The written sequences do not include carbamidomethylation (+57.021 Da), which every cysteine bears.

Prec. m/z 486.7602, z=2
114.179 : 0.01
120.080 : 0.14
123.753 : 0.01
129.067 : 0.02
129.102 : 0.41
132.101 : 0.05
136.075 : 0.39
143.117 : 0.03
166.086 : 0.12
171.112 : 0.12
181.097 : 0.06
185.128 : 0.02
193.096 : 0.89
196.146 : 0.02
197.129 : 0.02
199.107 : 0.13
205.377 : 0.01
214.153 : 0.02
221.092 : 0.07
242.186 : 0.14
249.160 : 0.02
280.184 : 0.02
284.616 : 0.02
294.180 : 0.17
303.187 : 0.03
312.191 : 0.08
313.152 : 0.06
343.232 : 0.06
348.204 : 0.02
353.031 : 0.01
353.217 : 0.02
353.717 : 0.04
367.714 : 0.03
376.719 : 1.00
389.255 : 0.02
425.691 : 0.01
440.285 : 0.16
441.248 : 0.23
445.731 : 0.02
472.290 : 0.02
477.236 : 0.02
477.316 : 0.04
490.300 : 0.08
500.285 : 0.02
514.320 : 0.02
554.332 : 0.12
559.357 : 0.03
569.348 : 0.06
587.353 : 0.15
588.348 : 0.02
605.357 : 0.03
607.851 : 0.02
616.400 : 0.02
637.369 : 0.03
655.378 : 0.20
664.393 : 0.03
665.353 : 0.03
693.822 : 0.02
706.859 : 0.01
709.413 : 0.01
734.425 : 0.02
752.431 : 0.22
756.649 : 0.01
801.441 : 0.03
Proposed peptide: GYPTIKFF (0.99)
Modified residues: none; Chemical formula: C50H69N9O11; Theoretical neutral mass: 971.5117 Da; Cleavages seen: 6 of 7; Protein match: Protein disulfide-isomerase (P4HB, P07237); Location: 98-105; Observed mass: 971.506 Da
Ion assignments:
mz,ion
120.080,imm. F
136.075,imm. Y
166.086,y1
171.112,PT-CO internal
181.097,PT-H2O internal
193.096,a2
199.107,PT internal
221.092,b2
242.186,IK internal
294.180,PTI-H2O internal
312.191,PTI internal
313.152,y2
343.232,TIK internal
367.714,y6-H2O++
376.719,y6++
389.255,IKF internal
440.285,PTIK internal
441.248,y3
490.300,TIKF internal
554.332,y4
587.353,PTIKF internal
637.369,y5-H2O
655.378,y5
734.425,y6-H2O
752.431,y6

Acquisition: The sample material stems from Homo sapiens. Peptide fragmentation: HCD.